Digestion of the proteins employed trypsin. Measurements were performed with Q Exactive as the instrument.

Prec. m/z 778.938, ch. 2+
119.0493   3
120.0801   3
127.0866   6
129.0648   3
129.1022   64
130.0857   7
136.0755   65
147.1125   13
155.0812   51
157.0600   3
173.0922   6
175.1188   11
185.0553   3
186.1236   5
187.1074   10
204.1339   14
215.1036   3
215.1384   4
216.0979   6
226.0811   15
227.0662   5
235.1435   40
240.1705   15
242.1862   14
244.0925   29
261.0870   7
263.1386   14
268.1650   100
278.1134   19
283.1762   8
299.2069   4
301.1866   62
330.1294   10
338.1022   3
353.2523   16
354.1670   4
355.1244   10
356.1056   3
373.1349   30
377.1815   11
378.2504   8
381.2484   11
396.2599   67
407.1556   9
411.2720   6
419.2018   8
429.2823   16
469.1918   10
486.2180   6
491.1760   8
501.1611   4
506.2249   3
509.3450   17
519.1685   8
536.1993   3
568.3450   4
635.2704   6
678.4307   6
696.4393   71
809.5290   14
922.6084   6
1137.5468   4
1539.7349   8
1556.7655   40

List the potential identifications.
VYNEEILPGLKPGK [99%]

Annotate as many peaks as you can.
147.1125 is y1; 204.1339 is y2; 301.1866 is y3; 429.2823 is y4; 696.4393 is y7; 809.5290 is y8; 922.6084 is y9; 263.1386 is b2; 377.1815 is b3; 506.2249 is b4; 635.2704 is b5; 129.1022 is y1-H2O; 130.0857 is y1-NH3; 186.1236 is y2-H2O; 187.1074 is y2-NH3; 283.1762 is y3-H2O; 411.2720 is y4-H2O; 235.1435 is a2; 268.1650 is internal-LPG; 299.2069 is internal-GLK; 355.1244 is internal-NEE-H2O; 373.1349 is internal-NEE; 381.2484 is internal-ILPG; 396.2599 is internal-PGLK; 407.1556 is internal-YNE; 486.2180 is internal-NEEI; 536.1993 is internal-YNEE; 136.0755 is Imm-Y

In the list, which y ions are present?
y1, y2, y3, y4, y7, y8 and y9.

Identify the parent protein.
Ketol-acid reductoisomerase (NADP(+)) (ilvC, A0A0B6AX74), residues 88 to 101.